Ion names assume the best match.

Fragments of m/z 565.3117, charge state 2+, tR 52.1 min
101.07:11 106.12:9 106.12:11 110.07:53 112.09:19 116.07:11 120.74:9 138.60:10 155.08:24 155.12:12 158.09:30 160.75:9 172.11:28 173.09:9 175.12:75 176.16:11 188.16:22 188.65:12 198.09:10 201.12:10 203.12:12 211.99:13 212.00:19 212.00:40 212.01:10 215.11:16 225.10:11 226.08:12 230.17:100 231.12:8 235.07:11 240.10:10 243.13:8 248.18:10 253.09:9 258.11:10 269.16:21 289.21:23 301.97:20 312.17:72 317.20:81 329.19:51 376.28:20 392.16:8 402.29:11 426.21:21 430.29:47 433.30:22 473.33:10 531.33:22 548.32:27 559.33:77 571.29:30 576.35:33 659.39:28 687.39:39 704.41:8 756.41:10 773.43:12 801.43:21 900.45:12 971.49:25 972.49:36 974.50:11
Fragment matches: 175.12 -> y1, 329.19 -> y3, 571.29 -> y5, 317.20 -> b1, 430.29 -> b2, 559.33 -> b3, 687.39 -> b4, 801.43 -> b5, 158.09 -> y1-NH3, 215.11 -> y2-NH3, 312.17 -> y3-NH3, 426.21 -> y4-NH3, 289.21 -> a1, 402.29 -> a2, 531.33 -> a3, 659.39 -> a4, 773.43 -> a5, 155.08 -> int PG, 240.10 -> int EQ-H2O, 243.13 -> int LE, 258.11 -> int EQ, 101.07 -> imm(Q), 112.09 -> imm(R-NH3), 230.17 -> intact tag
Candidate: [TMT6plex]-SLEQNPGR - 98%
Mods: a TMT 6/10/11-plex tag on the N-terminus
Chemical formula: C44[13C]4H81N14[15N]O16
Share of listed intensity explained: 57%
Measured neutral mass: 1128.609 Da
Termini: one end was not made by the enzyme
Residues whose order the peaks leave open: P6-G7

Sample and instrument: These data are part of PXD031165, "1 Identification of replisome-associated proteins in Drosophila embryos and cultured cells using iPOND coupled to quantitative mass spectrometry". The sample was prepared from Drosophila melanogaster. Experimental condition: material: whole embryos; time: 3-5 h after egg laying (post-MZT); extract: iPOND streptavidin pull-down of EdU-labelled nascent chromatin; multiplexed conditions: EdU pulse and thymidine chase replicates. Peptides were generated by digestion with trypsin. Ion dissociation was performed by HCD.